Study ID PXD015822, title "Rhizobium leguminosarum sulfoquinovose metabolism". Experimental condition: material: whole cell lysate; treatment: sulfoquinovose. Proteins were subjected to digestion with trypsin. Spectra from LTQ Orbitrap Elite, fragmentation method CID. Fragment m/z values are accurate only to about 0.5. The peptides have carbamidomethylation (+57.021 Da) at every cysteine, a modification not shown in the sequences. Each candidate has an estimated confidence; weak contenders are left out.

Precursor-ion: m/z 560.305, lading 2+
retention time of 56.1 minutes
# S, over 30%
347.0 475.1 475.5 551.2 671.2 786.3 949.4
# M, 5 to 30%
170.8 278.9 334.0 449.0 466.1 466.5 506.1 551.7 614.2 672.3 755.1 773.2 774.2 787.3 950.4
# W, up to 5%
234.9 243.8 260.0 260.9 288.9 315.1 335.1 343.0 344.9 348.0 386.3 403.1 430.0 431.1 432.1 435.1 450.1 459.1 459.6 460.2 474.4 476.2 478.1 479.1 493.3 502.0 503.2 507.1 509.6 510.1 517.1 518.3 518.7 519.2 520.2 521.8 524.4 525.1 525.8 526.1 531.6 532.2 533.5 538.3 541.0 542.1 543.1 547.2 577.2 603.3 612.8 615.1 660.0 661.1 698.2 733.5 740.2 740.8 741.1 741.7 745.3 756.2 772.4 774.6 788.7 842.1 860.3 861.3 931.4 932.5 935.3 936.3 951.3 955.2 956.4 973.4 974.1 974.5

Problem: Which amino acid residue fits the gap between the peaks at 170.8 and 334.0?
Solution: Observed difference: 163.2. Matching residue: tyrosine (Y). Residue mass: 163.1.

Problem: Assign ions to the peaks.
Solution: 347.0 [y(3) +SIK]; 460.2 [y(4) +I]; 614.2 [y(6) +PG]; 671.2 [y(7) +G]; 786.3 [y(8) +D]; 949.4 [y(9) +Y]; 475.1 [y(9)^2+]; 531.6 [y(10)^2+ +I]; 170.8 [b(2) +GI]; 334.0 [b(3) +Y]; 449.0 [b(4) +D]; 506.1 [b(5) +G]; 773.2 [b(8) +PGI]; 973.4 [b(10) +SI]; 931.4 [y(9)-H2O]; 466.1 [y(9)-H2O^2+]; 755.1 [b(8)-H2O]; 551.2 [precursor-H2O^2+]; 450.1 [b(4) M+1]; 507.1 [b(5) M+1]; 615.1 [y(6) M+1]; 672.3 [y(7) M+1]; 756.2 [b(8)-H2O M+1]; 774.2 [b(8) M+1]; 787.3 [y(8) M+1]; 932.5 [y(9)-H2O M+1]; 950.4 [y(9) M+1]

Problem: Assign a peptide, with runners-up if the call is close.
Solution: GIYDGPGISIK, probability 99%

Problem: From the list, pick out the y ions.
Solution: y3, y4, y6, y7, y8, y9 and y10.